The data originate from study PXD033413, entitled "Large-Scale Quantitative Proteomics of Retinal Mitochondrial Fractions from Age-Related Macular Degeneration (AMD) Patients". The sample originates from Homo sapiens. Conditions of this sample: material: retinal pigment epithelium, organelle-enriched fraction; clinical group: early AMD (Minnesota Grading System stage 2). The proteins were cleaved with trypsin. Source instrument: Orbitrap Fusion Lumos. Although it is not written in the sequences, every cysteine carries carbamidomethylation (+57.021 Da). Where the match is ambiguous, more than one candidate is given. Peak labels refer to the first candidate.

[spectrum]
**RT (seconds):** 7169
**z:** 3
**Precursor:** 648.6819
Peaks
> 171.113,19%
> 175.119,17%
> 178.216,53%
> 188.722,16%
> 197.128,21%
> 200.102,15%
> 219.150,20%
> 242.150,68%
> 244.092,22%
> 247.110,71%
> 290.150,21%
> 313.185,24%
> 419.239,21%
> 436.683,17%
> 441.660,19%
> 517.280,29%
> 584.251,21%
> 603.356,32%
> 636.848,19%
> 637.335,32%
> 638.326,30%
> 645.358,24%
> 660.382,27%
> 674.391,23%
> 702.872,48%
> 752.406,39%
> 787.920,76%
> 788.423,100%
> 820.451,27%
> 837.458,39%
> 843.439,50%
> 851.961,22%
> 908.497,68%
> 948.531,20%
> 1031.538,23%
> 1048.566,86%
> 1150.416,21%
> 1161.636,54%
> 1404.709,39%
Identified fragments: 171.113 int. AV | 200.102 int. QA | 242.150 b3 | 244.092 int. DQ | 313.185 int. ALQ | 517.280 y4 | 636.848 y10-NH3^2+ | 637.335 b7-H2O | 638.326 b7-NH3 | 645.358 y10^2+ | 702.872 y11^2+ | 752.406 y12^2+ | 787.920 y13^2+ | 788.423 y13^2+ iso1 | 820.451 y6 | 843.439 y14-NH3^2+ | 851.961 y14^2+ | 908.497 y15^2+ | 1031.538 y8-NH3 | 1048.566 y8 | 1161.636 y9 | 1404.709 y11
Match: GALQAVDQLS[Formyl]LFRPLCK
Probability: 85%
Lower-ranked matches: something unlisted, probability 15%
Elemental formula: C86H142N24O25S
Calculated mass: 1943.0299 Da
Precursor error: -3.1 ppm
Intensity explained: 66%
Cleavages seen: 10 of 16
Protein match: 2-hydroxyacyl-CoA lyase 2 (ILVBL, A1L0T0)
Neutral mass: 1943.024 Da